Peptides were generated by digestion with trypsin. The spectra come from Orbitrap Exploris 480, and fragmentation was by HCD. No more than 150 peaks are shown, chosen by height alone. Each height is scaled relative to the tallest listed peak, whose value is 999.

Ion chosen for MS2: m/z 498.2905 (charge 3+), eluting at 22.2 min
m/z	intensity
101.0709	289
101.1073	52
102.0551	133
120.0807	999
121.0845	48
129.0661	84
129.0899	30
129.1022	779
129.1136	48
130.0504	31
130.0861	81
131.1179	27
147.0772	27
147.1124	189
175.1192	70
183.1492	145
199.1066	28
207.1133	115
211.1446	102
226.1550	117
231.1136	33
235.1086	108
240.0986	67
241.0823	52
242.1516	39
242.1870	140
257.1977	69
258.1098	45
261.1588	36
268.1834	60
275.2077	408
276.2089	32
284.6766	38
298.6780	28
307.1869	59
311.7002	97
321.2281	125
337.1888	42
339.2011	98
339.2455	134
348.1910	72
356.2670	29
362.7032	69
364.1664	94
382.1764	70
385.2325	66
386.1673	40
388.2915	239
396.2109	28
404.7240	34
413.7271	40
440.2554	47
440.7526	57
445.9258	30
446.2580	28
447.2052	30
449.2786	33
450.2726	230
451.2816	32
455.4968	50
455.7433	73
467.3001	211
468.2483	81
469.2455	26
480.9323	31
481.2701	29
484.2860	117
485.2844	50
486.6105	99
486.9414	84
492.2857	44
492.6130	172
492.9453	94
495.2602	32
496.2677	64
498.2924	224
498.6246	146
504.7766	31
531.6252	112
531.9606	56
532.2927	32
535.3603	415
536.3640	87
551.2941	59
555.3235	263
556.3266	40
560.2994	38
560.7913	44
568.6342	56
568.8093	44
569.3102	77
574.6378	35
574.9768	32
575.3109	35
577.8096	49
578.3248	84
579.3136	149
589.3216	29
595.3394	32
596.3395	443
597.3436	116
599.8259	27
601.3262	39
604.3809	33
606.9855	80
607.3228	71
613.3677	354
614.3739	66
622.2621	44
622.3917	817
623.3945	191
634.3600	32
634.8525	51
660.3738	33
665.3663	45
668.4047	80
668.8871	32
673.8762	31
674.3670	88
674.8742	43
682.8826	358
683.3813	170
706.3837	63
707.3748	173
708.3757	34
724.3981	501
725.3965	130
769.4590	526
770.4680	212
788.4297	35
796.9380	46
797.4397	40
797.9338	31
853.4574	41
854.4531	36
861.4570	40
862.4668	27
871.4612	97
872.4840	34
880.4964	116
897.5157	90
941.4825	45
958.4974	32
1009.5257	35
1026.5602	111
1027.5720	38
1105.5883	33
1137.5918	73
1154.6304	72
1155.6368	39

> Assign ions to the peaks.
| m/z | ion |
|---|---|
| 147.11 | y1 +K |
| 275.21 | y2 +K |
| 388.29 | y3 +I |
| 535.36 | y4 +F |
| 268.18 | y4++ |
| 622.39 | y5 +S |
| 311.70 | y5++ |
| 769.46 | y6 +F |
| 385.23 | y6++ |
| 897.52 | y7 +Q |
| 1026.56 | y8 +E |
| 577.81 | y9++ +Q |
| 634.36 | y10++ +L |
| 682.88 | y11++ +P |
| 226.16 | b2 +KP |
| 467.30 | b4 +LQ |
| 596.34 | b5 +E |
| 724.40 | b6 +Q |
| 362.70 | b6++ |
| 871.46 | b7 +F |
| 958.50 | b8 +S |
| 673.88 | b11++ +FIK |
| 129.10 | y1-H2O |
| 130.09 | y1-NH3 |
| 257.20 | y2-H2O |
| 604.38 | y5-H2O |
| 880.50 | y7-NH3 |
| 440.26 | y7-H2O++ |
| 440.75 | y7-NH3++ |
| 1009.53 | y8-NH3 |
| 504.78 | y8-H2O++ |
| 1137.59 | y9-NH3 |
| 568.81 | y9-H2O++ |
| 674.37 | y11-NH3++ |
| 321.23 | b3-H2O |
| 450.27 | b4-NH3 |
| 578.32 | b5-H2O |
| 579.31 | b5-NH3 |
| 706.38 | b6-H2O |
| 707.37 | b6-NH3 |
| 853.46 | b7-H2O |
| 665.37 | b11-NH3++ |
| 101.11 | a1 |
| 492.29 | parent-H2O+++ |
| 492.61 | parent-NH3+++ |
| 498.29 | parent+++ |
| 183.15 | internal PL-CO |
| 207.11 | internal FS-CO |
| 211.14 | internal PL |
| 235.11 | internal FS |
| 240.10 | internal QE-H2O |
| 242.15 | internal LQ |
| 242.19 | internal IK |
| 258.11 | internal QE |
| 261.16 | internal FI |
| 339.20 | internal PLQ |
| 348.19 | internal SFI |
| 364.17 | internal FSF-H2O |
| 382.18 | internal FSF |
| 386.17 | internal QEQ |
| 468.25 | internal PLQE |
| 495.26 | internal FSFI |
| 101.07 | imm Q |
| 102.06 | imm E |
| 120.08 | imm F |
| 121.08 | imm F 13C |
| 276.21 | y2 13C |
| 492.95 | parent-NH3+++ 13C |
| 498.62 | parent+++ 13C |
| 536.36 | y4 13C |
| 597.34 | b5 13C |
| 623.39 | y5 13C |
| 674.87 | y11-NH3++ 13C |
| 683.38 | y11++ 13C |
| 708.38 | b6-NH3 13C |
| 725.40 | b6 13C |
| 770.47 | y6 13C |
| 854.45 | b7-H2O 13C |
| 1027.57 | y8 13C |

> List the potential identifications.
KPLQEQFSFIKK - 0.99

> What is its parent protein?
Uncharacterized protein (Amuc_0229, B2UMC3), residues 51 to 62.

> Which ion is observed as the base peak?
The peak at m/z 120.0807 is imm F: the immonium ion of phenylalanine.